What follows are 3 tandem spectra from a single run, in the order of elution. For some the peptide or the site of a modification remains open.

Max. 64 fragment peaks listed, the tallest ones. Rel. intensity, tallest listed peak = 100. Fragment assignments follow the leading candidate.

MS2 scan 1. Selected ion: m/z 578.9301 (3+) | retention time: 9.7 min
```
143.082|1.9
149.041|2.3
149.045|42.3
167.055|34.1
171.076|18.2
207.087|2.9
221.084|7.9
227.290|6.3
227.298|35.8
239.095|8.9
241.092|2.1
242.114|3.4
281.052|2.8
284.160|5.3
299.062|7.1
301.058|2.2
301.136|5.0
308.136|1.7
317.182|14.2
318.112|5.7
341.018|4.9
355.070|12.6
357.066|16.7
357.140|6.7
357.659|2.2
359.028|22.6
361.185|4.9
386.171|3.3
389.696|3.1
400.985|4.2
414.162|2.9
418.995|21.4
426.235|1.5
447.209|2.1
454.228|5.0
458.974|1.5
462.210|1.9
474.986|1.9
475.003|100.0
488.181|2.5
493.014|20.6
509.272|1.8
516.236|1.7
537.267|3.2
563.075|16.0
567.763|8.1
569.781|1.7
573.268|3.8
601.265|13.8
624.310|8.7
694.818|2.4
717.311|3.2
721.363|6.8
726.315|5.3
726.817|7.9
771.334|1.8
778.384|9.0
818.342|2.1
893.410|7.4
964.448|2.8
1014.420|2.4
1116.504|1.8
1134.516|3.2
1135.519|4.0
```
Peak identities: b5 488.18 | b6 601.27 | y11-H2O 1116.50 | y11 1134.52 | y11 isotope 1135.52
Putative IDs:
- NNSGDILDIPSSQNSSS (30%)

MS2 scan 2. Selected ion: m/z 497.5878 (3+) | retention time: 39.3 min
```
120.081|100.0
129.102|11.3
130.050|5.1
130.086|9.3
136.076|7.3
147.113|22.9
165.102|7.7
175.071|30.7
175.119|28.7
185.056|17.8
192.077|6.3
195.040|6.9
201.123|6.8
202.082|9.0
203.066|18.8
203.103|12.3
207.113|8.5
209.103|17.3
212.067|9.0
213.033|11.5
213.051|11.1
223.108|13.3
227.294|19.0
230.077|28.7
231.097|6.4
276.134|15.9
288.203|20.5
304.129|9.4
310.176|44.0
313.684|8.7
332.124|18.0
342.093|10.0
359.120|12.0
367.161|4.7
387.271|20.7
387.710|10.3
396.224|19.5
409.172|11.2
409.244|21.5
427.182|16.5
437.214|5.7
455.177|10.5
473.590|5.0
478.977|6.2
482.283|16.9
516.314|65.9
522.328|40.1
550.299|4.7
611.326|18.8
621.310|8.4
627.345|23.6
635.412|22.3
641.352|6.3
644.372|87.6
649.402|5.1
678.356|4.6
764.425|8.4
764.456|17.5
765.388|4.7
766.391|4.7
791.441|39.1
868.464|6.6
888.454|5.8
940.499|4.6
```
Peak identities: nothing assigned
Putative IDs: unknown

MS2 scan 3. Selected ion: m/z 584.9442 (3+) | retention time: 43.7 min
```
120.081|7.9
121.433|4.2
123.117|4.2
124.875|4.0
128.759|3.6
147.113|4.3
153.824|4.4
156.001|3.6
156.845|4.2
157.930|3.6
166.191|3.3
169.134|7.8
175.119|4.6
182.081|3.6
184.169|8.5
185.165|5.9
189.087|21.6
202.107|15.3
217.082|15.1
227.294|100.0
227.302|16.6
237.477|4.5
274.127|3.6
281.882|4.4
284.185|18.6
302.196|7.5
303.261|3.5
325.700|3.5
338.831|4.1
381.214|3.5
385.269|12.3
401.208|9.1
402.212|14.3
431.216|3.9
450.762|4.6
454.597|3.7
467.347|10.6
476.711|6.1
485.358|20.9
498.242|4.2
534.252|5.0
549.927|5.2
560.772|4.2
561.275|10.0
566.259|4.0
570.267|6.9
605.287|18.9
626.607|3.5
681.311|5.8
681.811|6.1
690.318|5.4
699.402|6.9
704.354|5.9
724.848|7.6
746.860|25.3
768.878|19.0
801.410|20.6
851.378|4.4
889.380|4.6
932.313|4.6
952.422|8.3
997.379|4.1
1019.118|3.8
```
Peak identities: y1 175.12 | a2 189.09 | b2 217.08 | y7++ 401.21 | y4 534.25 | y5 605.29 | y6 704.35 | y13++ 768.88 | y7 801.41 | b7 851.38 | b8 952.42
Putative IDs:
- SELEEQLTPVAEETR, carrying a sodium ion in place of a proton (+21.982 Da) at an undetermined site (90%)

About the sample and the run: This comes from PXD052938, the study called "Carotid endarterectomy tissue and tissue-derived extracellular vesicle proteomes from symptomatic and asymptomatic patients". Sample origin: Homo sapiens. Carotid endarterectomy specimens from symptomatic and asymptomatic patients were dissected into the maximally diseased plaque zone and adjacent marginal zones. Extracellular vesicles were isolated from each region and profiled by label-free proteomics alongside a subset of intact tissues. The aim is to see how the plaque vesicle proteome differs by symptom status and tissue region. The peptides result from digestion with trypsin. MS instrument: Orbitrap Exploris 480 | fragmentation: HCD.